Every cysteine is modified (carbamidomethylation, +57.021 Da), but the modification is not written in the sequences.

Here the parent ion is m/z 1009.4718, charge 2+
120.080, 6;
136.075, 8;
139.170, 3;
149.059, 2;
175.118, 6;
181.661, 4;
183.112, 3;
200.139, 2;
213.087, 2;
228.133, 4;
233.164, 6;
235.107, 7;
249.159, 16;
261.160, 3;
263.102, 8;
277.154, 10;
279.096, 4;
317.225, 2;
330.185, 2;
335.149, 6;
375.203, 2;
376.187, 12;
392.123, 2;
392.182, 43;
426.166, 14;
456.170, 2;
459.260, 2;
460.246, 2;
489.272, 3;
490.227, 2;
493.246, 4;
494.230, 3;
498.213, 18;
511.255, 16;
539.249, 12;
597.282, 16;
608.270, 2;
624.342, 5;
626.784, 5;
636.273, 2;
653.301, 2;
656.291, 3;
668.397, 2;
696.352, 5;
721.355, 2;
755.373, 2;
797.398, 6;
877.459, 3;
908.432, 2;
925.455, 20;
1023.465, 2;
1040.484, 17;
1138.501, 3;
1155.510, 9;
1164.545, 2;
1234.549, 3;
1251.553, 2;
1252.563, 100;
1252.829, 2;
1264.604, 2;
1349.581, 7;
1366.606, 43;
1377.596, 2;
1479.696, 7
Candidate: LYDFINPDDQTVVYCR - confident, 99%
Modified residues: only the fixed ones | Calculated monoisotopic mass: 2016.9251 Da | Neutral mass: 2016.929 Da | Order not shown by the fragments: L1-Y2
Fragment annotation:
* 120.080 = Imm-F
* 136.075 = Imm-Y
* 175.118 = y1
* 200.139 = internal IN-CO
* 213.087 = internal PD
* 228.133 = internal IN
* 233.164 = internal FI-CO
* 235.107 = internal DF-CO
* 249.159 = a2
* 261.160 = internal FI
* 263.102 = internal DF
* 277.154 = b2
* 279.096 = internal YD
* 335.149 = y2
* 375.203 = internal FIN
* 376.187 = internal DFI
* 392.182 = b3
* 426.166 = internal YDF
* 456.170 = internal PDDQ
* 490.227 = internal DFIN
* 498.213 = y3
* 511.255 = a4
* 539.249 = b4
* 597.282 = y4
* 626.784 = y10^2+
* 656.291 = internal PDDQTV
* 696.352 = y5
* 797.398 = y6
* 908.432 = y7-NH3
* 925.455 = y7
* 1023.465 = y8-NH3
* 1040.484 = y8
* 1155.510 = y9
* 1234.549 = y10-H2O
* 1252.563 = y10
* 1349.581 = y11-NH3
* 1366.606 = y11
* 1479.696 = y12

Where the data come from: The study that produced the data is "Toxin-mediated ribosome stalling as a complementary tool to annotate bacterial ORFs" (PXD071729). Sampled organism(s): Mycobacterium tuberculosis H37Rv. Digestion protease: trypsin. Source instrument: Orbitrap Eclipse.